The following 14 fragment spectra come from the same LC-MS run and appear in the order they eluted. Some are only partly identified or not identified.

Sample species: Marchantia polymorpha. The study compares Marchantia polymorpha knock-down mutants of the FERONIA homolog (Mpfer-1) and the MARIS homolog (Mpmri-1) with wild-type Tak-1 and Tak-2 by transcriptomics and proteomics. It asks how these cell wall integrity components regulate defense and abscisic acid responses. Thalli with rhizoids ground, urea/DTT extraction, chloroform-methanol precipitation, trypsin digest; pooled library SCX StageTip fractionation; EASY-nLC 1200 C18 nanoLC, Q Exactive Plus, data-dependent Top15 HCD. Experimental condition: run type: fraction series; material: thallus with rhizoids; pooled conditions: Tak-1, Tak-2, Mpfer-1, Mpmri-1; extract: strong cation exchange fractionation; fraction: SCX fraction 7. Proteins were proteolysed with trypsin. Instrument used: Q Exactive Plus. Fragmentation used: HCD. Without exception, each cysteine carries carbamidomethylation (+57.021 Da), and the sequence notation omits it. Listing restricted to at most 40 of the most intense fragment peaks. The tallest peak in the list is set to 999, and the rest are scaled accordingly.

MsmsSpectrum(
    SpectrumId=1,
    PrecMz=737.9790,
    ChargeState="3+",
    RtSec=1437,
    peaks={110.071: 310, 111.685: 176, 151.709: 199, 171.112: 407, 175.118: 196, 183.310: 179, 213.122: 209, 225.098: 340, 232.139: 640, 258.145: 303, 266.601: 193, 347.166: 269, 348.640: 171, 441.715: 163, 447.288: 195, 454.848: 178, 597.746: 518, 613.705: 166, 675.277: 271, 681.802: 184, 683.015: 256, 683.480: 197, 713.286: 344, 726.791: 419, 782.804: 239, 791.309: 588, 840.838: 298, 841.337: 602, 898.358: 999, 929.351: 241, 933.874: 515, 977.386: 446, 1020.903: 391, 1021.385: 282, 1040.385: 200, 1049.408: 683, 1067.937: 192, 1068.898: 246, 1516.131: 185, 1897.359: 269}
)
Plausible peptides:
- LGSSADVEEEHQSEGHGDDGR selected as M+1 (99%)
Mods: none
Backbone bonds with an ion: 13 of 20
Identified fragments: 175.118 = y1 | 232.139 = y2 | 347.166 = y3 | 713.286 = y7 | 597.746 = y11++ | 726.791 = y13++ | 791.309 = y14++ | 840.838 = y15++ | 898.358 = y16++ | 933.874 = y17++ | 977.386 = y18++ | 1020.903 = y19++ | 1049.408 = y20++ | 171.112 = b2 | 258.145 = b3 | 348.640 = y7-NH3++ | 782.804 = y14-NH3++ | 110.071 = imm. H | 841.337 = y15++ M+1

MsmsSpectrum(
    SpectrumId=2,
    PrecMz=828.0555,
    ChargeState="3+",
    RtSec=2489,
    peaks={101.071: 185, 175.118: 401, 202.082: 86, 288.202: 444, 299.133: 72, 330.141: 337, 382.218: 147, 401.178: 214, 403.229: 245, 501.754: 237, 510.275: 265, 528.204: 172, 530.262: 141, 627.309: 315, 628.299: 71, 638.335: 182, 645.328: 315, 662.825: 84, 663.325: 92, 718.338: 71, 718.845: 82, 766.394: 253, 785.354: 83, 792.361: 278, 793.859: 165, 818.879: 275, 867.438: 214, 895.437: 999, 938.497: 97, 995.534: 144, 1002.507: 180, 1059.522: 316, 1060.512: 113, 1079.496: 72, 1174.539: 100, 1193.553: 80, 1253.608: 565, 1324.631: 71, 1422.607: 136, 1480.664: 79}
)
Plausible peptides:
- RGPAQQQEPSNNDGPLM[+15.9949]NQDIR selected as M+1 (98%)
Mods: oxidation on M17
Backbone bonds with an ion: 14 of 21
Identified fragments: 175.118 = y1 | 288.202 = y2 | 403.229 = y3 | 645.328 = y5 | 792.361 = y6 | 1002.507 = y8 | 501.754 = y8++ | 1059.522 = y9 | 530.262 = y9++ | 1174.539 = y10 | 793.859 = y14++ | 382.218 = b4 | 510.275 = b5 | 638.335 = b6 | 766.394 = b7 | 895.437 = b8 | 1193.553 = b11 | 627.309 = y5-H2O | 628.299 = y5-NH3 | 938.497 = y8-CH4SO | 785.354 = y14-NH3++ | 867.438 = a8 | 202.082 = internal-SN | 299.133 = internal-PSN | 528.204 = internal-PSNND | 101.071 = imm. Q

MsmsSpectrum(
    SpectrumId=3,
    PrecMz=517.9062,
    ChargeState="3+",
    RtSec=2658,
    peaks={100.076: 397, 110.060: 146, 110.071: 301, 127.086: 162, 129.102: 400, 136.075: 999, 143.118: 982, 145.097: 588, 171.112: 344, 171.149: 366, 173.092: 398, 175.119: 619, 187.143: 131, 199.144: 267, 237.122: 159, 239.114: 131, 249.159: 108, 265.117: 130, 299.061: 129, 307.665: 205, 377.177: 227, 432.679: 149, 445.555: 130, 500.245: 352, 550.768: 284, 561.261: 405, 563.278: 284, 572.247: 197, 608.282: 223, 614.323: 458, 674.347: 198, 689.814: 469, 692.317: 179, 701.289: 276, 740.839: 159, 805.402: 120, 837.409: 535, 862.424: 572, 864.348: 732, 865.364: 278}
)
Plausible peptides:
- ATYDTHGLESVSDR selected as M+1 (99%)
Mods: none
Backbone bonds with an ion: 10 of 13
Identified fragments: 175.119 = y1 | 377.177 = y3 | 563.278 = y5 | 692.317 = y6 | 805.402 = y7 | 862.424 = y8 | 500.245 = y9++ | 550.768 = y10++ | 608.282 = y11++ | 689.814 = y12++ | 173.092 = b2 | 145.097 = a2 | 143.118 = internal-GL-CO | 171.112 = internal-GL | 237.122 = internal-TY-CO | 239.114 = internal-TH | 265.117 = internal-TY | 110.071 = imm. H | 136.075 = imm. Y

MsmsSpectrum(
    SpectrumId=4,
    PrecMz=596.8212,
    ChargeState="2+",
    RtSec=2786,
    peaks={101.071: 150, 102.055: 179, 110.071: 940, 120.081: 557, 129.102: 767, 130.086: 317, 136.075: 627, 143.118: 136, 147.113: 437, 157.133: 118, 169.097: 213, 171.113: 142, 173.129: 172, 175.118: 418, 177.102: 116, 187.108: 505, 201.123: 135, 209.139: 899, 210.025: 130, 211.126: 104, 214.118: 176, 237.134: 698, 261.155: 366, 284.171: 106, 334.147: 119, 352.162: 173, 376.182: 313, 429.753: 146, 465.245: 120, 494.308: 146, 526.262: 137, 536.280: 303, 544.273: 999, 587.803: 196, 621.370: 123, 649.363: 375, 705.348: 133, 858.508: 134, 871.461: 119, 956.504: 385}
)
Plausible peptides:
- HVDIAIPAN[+0.9840]NK (70%)
- HVDIAIPANN[+0.9840]K (30%)
Identified fragments, taking the likeliest candidate: 147.113 = y1 | 261.155 = y2 | 376.182 = y3 | 544.273 = y5 | 956.504 = y9 | 237.134 = b2 | 352.162 = b3 | 465.245 = b4 | 536.280 = b5 | 649.363 = b6 | 129.102 = y1-H2O | 130.086 = y1-NH3 | 334.147 = b3-H2O | 209.139 = a2 | 621.370 = a6 | 169.097 = internal-PA | 110.071 = imm. H

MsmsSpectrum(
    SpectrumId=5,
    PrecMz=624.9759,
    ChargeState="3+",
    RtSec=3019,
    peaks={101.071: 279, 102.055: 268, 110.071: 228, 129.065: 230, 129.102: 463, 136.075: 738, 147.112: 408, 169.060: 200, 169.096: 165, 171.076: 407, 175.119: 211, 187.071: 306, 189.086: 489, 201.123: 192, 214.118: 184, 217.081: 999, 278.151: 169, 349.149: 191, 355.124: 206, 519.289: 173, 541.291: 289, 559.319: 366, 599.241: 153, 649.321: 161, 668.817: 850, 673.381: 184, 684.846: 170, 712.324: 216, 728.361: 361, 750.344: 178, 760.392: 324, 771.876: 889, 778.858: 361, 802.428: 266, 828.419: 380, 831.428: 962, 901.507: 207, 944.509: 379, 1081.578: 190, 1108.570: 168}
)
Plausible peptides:
- TDLSSASEHIASNPSTVR selected as M+1 (99%)
Mods: none
Backbone bonds with an ion: 11 of 17
Identified fragments: 175.119 = y1 | 559.319 = y5 | 760.392 = y7 | 831.428 = y8 | 944.509 = y9 | 1081.578 = y10 | 541.291 = y10++ | 649.321 = y12++ | 684.846 = y13++ | 728.361 = y14++ | 771.876 = y15++ | 828.419 = y16++ | 217.081 = b2 | 189.086 = a2 | 201.123 = internal-LS | 102.055 = imm. E | 110.071 = imm. H

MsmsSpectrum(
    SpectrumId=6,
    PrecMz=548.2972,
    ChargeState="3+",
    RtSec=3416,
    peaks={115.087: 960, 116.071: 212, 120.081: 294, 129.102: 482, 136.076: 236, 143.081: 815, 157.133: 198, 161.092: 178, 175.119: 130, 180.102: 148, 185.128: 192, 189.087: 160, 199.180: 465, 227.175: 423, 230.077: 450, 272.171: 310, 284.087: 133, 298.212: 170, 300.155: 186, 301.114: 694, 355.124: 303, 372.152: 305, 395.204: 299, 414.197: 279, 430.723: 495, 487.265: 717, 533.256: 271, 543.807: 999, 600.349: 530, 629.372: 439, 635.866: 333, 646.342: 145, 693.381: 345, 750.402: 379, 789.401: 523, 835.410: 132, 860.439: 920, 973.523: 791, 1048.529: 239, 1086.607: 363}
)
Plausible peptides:
- AANDAIILACGATKPR selected as M+1 (99%)
Mods: only the fixed ones
Backbone bonds with an ion: 11 of 15
Identified fragments: 175.119 = y1 | 272.171 = y2 | 629.372 = y6 | 789.401 = y7 | 395.204 = y7++ | 860.439 = y8 | 430.723 = y8++ | 973.523 = y9 | 487.265 = y9++ | 1086.607 = y10 | 543.807 = y10++ | 600.349 = y11++ | 635.866 = y12++ | 693.381 = y13++ | 750.402 = y14++ | 143.081 = b2 | 372.152 = b4 | 355.124 = b4-NH3 | 115.087 = a2 | 157.133 = internal-AI-CO | 185.128 = internal-AI | 199.180 = internal-II-CO | 227.175 = internal-II | 230.077 = internal-ND | 298.212 = internal-AII | 300.155 = internal-DAI | 301.114 = internal-AND | 414.197 = internal-NDAI

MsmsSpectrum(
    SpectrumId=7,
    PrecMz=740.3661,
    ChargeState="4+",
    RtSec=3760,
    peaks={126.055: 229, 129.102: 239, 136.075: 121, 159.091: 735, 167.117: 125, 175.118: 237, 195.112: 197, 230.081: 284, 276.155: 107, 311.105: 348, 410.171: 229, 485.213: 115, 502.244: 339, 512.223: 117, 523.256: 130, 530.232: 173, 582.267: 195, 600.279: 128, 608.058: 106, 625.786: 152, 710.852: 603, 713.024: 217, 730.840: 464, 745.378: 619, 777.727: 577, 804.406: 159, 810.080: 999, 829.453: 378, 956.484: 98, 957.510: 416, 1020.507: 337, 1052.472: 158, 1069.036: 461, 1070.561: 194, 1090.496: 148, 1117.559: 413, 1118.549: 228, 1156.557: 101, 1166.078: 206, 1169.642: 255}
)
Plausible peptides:
- AAWGGSPPPPPTDVVEDKEATGPAKPEEK selected as M+1 (90%)
Mods: none
Backbone bonds with an ion: 7 of 28
Identified fragments: 276.155 = y2 | 502.244 = y4 | 1020.507 = y19++ | 1069.036 = y20++ | 713.024 = y20+++ | 1117.559 = y21++ | 745.378 = y21+++ | 1166.078 = y22++ | 777.727 = y22+++ | 810.080 = y23+++ | 530.232 = b6 | 129.102 = y1-H2O | 512.223 = b6-H2O | 167.117 = internal-PP-CO | 195.112 = internal-PP | 159.091 = imm. W

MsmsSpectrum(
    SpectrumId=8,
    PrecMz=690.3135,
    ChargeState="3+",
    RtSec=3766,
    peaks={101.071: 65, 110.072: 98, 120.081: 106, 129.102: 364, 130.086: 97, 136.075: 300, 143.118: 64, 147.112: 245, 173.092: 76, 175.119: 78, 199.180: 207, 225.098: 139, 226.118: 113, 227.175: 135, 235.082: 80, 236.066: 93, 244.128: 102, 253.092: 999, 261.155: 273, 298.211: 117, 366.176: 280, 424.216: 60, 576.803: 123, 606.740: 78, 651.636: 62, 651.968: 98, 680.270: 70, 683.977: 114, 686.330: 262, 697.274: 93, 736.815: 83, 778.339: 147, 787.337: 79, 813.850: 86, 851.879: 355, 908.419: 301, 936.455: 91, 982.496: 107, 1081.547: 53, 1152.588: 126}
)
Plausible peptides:
- DHISEDERDDFLTAYNK selected as M+1 (99%)
Mods: none
Backbone bonds with an ion: 11 of 16
Identified fragments: 147.112 = y1 | 261.155 = y2 | 424.216 = y3 | 686.330 = y11++ | 851.879 = y14++ | 908.419 = y15++ | 651.636 = y16+++ | 253.092 = b2 | 366.176 = b3 | 697.274 = b6 | 606.740 = b10++ | 680.270 = b11++ | 736.815 = b12++ | 787.337 = b13++ | 129.102 = y1-H2O | 130.086 = y1-NH3 | 244.128 = y2-NH3 | 235.082 = b2-H2O | 778.339 = b13-H2O++ | 813.850 = b14-H2O++ | 225.098 = a2 | 683.977 = precursor-H2O+++ | 173.092 = internal-TA | 110.072 = imm. H | 120.081 = imm. F | 136.075 = imm. Y | 651.968 = y16+++ M+1

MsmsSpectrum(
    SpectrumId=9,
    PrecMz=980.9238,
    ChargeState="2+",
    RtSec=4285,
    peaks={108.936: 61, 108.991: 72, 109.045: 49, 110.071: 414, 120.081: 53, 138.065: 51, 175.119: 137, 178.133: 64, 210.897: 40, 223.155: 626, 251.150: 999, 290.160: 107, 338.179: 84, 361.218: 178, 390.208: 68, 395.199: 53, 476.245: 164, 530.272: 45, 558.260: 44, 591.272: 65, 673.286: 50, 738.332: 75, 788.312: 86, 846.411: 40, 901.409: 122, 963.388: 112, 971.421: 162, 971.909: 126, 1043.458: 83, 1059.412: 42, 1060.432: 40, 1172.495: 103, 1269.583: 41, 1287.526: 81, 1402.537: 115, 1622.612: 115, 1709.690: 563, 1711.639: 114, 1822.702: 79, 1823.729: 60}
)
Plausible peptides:
- HLSGYDDEAAYFDDSVR selected as M+1 (99%)
Mods: none
Backbone bonds with an ion: 13 of 16
Identified fragments: 175.119 = y1 | 361.218 = y3 | 476.245 = y4 | 591.272 = y5 | 738.332 = y6 | 901.409 = y7 | 1043.458 = y9 | 1172.495 = y10 | 1287.526 = y11 | 1709.690 = y15 | 251.150 = b2 | 338.179 = b3 | 395.199 = b4 | 558.260 = b5 | 673.286 = b6 | 788.312 = b7 | 1059.412 = b10 | 223.155 = a2 | 530.272 = a5 | 971.421 = precursor-H2O++ | 971.909 = precursor-NH3++ | 110.071 = imm. H | 120.081 = imm. F

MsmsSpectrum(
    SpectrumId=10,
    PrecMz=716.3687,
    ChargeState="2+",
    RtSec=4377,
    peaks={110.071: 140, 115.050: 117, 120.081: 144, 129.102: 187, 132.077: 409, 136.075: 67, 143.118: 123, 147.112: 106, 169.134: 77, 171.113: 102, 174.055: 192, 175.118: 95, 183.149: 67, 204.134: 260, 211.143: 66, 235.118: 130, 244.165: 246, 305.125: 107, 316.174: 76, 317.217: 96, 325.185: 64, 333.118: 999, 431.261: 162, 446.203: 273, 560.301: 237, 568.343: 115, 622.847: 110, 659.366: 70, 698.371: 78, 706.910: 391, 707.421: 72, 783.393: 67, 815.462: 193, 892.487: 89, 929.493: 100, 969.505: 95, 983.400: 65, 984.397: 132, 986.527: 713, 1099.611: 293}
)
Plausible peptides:
- NW[+31.9898]IGNVGVENIGK (90%)
Mods: dioxidation on W2
Backbone bonds with an ion: 10 of 12
Identified fragments: 147.112 = y1 | 204.134 = y2 | 317.217 = y3 | 431.261 = y4 | 560.301 = y5 | 659.366 = y6 | 815.462 = y8 | 929.493 = y9 | 986.527 = y10 | 1099.611 = y11 | 333.118 = b2 | 446.203 = b3 | 129.102 = y1-H2O | 969.505 = y10-NH3 | 305.125 = a2 | 143.118 = internal-IG-CO | 171.113 = internal-IG

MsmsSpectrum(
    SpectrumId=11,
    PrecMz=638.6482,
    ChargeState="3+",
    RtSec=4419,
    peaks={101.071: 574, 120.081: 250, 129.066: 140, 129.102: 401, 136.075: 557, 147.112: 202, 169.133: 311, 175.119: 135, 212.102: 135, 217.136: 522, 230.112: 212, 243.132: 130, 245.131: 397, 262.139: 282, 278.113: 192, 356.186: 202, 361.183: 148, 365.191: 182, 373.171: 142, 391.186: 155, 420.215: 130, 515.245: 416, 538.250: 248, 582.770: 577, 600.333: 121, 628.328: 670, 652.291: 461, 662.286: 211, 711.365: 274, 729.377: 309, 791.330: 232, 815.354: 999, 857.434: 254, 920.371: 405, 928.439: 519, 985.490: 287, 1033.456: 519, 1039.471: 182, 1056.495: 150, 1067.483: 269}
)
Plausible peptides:
- KAGEEITQQLYNFEDK selected as M+1 (99%)
Mods: none
Backbone bonds with an ion: 10 of 15
Identified fragments: 147.112 = y1 | 262.139 = y2 | 538.250 = y4 | 652.291 = y5 | 815.354 = y6 | 928.439 = y7 | 1056.495 = y8 | 515.245 = b5 | 628.328 = b6 | 729.377 = b7 | 365.191 = b7++ | 857.434 = b8 | 985.490 = b9 | 129.102 = y1-H2O | 373.171 = y3-H2O | 1039.471 = y8-NH3 | 120.081 = b3-H2O++ | 711.365 = b7-H2O | 356.186 = b7-H2O++ | 420.215 = b8-H2O++ | 600.333 = a6 | 129.066 = internal-AG | 212.102 = internal-TQ-H2O | 230.112 = internal-TQ | 243.132 = internal-EI | 278.113 = internal-YN | 101.071 = imm. Q | 136.075 = imm. Y

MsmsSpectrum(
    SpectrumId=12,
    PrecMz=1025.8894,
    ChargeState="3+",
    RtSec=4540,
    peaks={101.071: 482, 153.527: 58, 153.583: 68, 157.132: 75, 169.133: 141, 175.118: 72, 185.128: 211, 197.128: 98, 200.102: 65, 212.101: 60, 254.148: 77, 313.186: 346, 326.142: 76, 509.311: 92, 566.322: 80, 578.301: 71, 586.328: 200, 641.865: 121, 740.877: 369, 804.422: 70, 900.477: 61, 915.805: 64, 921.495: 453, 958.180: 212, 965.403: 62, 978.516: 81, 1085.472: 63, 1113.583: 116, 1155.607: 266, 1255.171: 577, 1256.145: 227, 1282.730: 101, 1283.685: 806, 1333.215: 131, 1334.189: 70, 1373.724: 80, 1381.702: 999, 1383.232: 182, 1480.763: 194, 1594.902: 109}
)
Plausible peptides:
- IAQPVGPSVNRPPAPIPNNPSASNLPGSGIR selected as M+1 (90%)
Mods: none
Backbone bonds with an ion: 12 of 30
Identified fragments: 175.118 = y1 | 586.328 = y6 | 900.477 = y9 | 1155.607 = y12 | 578.301 = y12++ | 1480.763 = y15 | 740.877 = y15++ | 978.516 = y20++ | 1113.583 = y22++ | 1255.171 = y25++ | 1283.685 = y26++ | 1333.215 = y27++ | 185.128 = b2 | 313.186 = b3 | 509.311 = b5 | 566.322 = b6 | 1594.902 = b16 | 921.495 = y19-NH3++ | 157.132 = a2 | 169.133 = internal-PV-CO | 197.128 = internal-PV | 200.102 = internal-AQ | 212.101 = internal-PN | 254.148 = internal-PVG | 326.142 = internal-PNN | 101.071 = imm. Q

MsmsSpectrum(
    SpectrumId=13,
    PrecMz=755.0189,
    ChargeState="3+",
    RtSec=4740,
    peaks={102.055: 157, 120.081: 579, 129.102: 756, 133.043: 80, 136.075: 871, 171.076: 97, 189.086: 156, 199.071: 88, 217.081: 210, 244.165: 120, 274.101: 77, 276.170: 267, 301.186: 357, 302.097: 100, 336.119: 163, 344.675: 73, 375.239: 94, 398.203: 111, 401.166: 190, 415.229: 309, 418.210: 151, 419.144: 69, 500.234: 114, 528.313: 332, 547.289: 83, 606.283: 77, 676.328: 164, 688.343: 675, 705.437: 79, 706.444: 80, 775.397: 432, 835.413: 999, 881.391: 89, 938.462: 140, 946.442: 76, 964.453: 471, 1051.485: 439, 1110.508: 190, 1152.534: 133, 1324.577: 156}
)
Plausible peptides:
- FKVGDEVYGDTSEFCLNGPK selected as M+1 (99%)
Mods: only the fixed ones
Backbone bonds with an ion: 15 of 19
Identified fragments: 244.165 = y2 | 301.186 = y3 | 415.229 = y4 | 528.313 = y5 | 688.343 = y6 | 344.675 = y6++ | 835.413 = y7 | 418.210 = y7++ | 964.453 = y8 | 1051.485 = y9 | 1152.534 = y10 | 1324.577 = y12 | 276.170 = b2 | 375.239 = b3 | 547.289 = b5 | 676.328 = b6 | 775.397 = b7 | 938.462 = b8 | 1110.508 = b10 | 606.283 = b11++ | 129.102 = y1-H2O | 398.203 = y4-NH3 | 946.442 = y8-H2O | 171.076 = internal-TS-H2O | 189.086 = internal-TS | 199.071 = internal-DT-H2O | 217.081 = internal-DT | 274.101 = internal-GDT | 302.097 = internal-GDE | 336.119 = internal-YGD | 401.166 = internal-VGDE | 102.055 = imm. E | 120.081 = imm. F | 133.043 = imm. C(cam) | 136.075 = imm. Y

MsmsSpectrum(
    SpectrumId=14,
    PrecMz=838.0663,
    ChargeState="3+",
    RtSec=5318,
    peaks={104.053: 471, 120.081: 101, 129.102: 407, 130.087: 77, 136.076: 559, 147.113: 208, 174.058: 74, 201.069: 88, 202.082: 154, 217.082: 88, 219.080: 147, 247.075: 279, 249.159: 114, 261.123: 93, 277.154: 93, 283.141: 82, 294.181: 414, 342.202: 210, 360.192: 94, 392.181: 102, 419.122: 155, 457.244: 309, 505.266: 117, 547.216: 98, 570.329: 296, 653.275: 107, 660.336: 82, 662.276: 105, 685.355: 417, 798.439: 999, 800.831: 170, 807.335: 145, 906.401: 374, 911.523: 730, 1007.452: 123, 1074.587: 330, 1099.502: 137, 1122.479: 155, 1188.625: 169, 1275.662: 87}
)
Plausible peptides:
- MDGDKPYVTDNSNYIIDLYFK selected as M+1 (99%)
Mods: none
Backbone bonds with an ion: 17 of 20
Identified fragments: 147.113 = y1 | 294.181 = y2 | 457.244 = y3 | 570.329 = y4 | 685.355 = y5 | 798.439 = y6 | 911.523 = y7 | 1074.587 = y8 | 1188.625 = y9 | 1275.662 = y10 | 247.075 = b2 | 419.122 = b4 | 547.216 = b5 | 807.335 = b7 | 906.401 = b8 | 1007.452 = b9 | 1122.479 = b10 | 662.276 = b12++ | 800.831 = b14++ | 129.102 = y1-H2O | 130.087 = y1-NH3 | 277.154 = y2-NH3 | 653.275 = b12-H2O++ | 219.080 = a2 | 202.082 = internal-NS | 217.082 = internal-TD | 261.123 = internal-PY | 342.202 = internal-IID | 360.192 = internal-PYV | 392.181 = internal-DLY | 505.266 = internal-YIID | 104.053 = imm. M | 120.081 = imm. F | 136.076 = imm. Y